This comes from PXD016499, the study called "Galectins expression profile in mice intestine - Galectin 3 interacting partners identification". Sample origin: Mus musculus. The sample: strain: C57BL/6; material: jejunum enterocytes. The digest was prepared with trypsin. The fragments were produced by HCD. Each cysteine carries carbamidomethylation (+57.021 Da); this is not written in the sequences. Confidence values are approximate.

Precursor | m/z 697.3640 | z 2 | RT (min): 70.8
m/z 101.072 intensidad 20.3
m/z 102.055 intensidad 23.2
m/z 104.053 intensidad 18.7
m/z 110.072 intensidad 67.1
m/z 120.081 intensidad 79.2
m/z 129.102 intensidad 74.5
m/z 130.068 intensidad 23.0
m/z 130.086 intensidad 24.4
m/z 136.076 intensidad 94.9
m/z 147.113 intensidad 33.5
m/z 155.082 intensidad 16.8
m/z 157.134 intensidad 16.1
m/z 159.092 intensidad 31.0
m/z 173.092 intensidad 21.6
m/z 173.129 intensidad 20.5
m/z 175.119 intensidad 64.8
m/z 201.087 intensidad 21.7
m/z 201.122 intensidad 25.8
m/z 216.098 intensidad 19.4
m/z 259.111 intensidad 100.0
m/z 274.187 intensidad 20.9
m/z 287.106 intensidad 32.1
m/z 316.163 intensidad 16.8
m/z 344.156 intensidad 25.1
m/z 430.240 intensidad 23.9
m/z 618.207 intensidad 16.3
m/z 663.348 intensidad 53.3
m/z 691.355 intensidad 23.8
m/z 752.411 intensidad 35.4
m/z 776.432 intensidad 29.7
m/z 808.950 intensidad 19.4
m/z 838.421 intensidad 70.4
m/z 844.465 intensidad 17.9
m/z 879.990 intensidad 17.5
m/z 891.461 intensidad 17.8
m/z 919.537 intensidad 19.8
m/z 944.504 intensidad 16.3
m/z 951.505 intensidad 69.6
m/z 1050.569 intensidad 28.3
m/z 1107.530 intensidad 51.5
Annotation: y1 (175.12) | y4 (430.24) | y6 (691.36) | y7 (838.42) | y8 (951.51) | y9 (1050.57) | b3 (216.10) | b5 (344.16) | y3-NH3 (316.16) | a2 (101.07) | Imm-F (120.08)
Suggested sequence: GASGAVIFNFPGTR
Match confidence: almost certain, 99%
Also possible: none close
PTMs: none; Formula: C63H96N18O18; Backbone bonds with an ion: 7 of 13; Neutral mass: 1392.713 Da